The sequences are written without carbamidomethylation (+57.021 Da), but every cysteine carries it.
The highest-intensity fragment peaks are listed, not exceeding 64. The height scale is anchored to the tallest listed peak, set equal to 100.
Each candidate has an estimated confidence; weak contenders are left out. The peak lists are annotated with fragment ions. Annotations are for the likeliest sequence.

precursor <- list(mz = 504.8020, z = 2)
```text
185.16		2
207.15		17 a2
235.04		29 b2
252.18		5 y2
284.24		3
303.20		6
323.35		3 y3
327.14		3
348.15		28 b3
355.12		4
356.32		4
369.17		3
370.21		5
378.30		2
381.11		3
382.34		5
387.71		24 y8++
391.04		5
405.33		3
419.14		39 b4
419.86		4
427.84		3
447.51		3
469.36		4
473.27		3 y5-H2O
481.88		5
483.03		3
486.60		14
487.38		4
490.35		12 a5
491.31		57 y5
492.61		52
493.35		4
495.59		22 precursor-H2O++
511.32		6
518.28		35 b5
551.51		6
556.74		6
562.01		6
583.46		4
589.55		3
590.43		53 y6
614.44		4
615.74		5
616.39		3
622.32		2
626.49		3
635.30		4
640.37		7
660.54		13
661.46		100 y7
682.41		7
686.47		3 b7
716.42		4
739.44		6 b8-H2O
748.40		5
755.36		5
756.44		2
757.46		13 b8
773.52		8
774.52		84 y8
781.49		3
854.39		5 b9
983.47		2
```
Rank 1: AYLAVPAAPK(+8)
Est. probability: 0.99
Elemental formula: C42[13C]6H77N9[15N]2O12
Monoisotopic mass: 1007.5895 Da
Error: -0.1 ppm
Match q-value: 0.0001
Observed mass: 1007.589 Da
Residues whose order the peaks leave open: A1-Y2, P6-A7

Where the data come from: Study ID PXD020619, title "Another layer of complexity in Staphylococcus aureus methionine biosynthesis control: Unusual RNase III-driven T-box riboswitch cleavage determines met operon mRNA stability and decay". Sample source (organism): Staphylococcus aureus subsp. aureus str. Newman. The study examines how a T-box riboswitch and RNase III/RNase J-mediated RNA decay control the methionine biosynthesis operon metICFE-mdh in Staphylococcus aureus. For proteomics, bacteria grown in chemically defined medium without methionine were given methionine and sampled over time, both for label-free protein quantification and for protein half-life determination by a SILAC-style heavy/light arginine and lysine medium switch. Protease used: trypsin. Precursors were fragmented using CID. Fragments were measured at unit resolution, so match them within 0.5 m/z.